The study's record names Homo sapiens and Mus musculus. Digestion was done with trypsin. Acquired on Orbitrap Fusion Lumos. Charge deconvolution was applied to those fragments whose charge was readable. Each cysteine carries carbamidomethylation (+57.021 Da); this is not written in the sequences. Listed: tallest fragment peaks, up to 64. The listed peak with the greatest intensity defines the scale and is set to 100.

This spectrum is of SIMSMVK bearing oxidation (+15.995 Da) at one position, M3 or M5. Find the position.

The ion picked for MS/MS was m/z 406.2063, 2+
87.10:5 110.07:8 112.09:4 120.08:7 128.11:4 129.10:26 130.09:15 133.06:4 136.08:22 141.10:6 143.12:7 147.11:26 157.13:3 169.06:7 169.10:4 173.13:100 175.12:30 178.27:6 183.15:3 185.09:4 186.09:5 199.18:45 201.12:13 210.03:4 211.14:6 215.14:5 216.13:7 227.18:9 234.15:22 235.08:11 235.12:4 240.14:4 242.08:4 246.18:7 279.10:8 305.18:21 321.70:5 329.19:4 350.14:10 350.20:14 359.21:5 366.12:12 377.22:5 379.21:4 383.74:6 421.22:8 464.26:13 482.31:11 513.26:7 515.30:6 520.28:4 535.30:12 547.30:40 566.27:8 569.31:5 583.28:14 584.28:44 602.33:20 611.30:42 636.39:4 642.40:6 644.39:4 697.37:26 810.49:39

y3 at 377.22 and y4 at 464.26: consistent with M3, not with M5. The modified residue is M3: SIM[+15.9949]SMVK.

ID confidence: 99%
Interpreted peaks: y1 = 147.11, y2 = 246.18, y3 = 377.22, y4 = 464.26, y5 = 611.30, b2 = 201.12, y1-H2O = 129.10, y1-NH3 = 130.09, y5-CH4SO = 547.30, a2 = 173.13, internal M[+15.9949]SM = 366.12